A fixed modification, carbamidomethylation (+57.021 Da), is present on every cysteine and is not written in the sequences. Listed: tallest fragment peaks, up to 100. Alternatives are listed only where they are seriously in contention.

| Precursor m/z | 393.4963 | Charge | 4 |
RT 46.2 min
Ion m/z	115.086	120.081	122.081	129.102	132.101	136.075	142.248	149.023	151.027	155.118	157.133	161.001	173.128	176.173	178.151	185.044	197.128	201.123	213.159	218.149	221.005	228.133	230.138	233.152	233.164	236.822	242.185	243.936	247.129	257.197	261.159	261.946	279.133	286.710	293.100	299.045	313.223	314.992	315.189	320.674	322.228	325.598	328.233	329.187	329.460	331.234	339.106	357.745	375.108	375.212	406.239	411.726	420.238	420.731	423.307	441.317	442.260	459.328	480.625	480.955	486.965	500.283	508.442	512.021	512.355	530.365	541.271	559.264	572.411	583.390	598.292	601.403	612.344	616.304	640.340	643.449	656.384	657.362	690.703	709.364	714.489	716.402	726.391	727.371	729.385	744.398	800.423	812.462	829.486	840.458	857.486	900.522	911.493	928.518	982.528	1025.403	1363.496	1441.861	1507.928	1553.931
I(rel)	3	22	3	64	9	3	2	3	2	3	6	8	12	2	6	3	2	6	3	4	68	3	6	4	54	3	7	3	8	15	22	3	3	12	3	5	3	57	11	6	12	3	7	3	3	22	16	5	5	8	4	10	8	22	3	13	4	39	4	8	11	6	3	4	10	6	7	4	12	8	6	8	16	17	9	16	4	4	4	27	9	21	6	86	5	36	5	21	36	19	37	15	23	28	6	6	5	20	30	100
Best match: KERSGVSLAALKKAL
Probability: 0.99
Also possible: n/a
Elemental formula: C69H127N21O20 | Monoisotopic mass: 1569.9566 Da | Bonds covered: 8 of 14 | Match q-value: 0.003 | Neutral mass: 1569.956 Da | Order taken from the database: K1-V6, K13-A14
Annotated peaks: 132.101 (y1) | 331.234 (y3) | 459.328 (y4) | 572.411 (y5) | 286.710 (y5^2+) | 643.449 (y6) | 322.228 (y6^2+) | 714.489 (y7) | 357.745 (y7^2+) | 657.362 (b6) | 329.187 (b6^2+) | 744.398 (b7) | 857.486 (b8) | 928.518 (b9) | 500.283 (b10^2+) | 480.625 (b14^3+) | 313.223 (y3-18) | 441.317 (y4-18) | 541.271 (b5-17) | 640.340 (b6-17) | 320.674 (b6-17^2+) | 726.391 (b7-18) | 727.371 (b7-17) | 840.458 (b8-17) | 420.238 (b8-18^2+) | 420.731 (b8-17^2+) | 911.493 (b9-17) | 982.528 (b10-17) | 716.402 (a7) | 829.486 (a8) | 900.522 (a9) | 328.233 (int KKA)

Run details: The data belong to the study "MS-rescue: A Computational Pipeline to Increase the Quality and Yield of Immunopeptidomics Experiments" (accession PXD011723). The sample was obtained from Homo sapiens. The sample: strain: Jurkat; material: cells; health: T-cell acute lymphoblastic leukemia; treatment: lysis with sodium deoxycholate; dose: 0.25% (w/v); extract: HLA class I immunoprecipitation (W6/32); fraction: pooled even fractions. The peptides were measured without protease digestion. Mass spectrometer used: Orbitrap Fusion Lumos.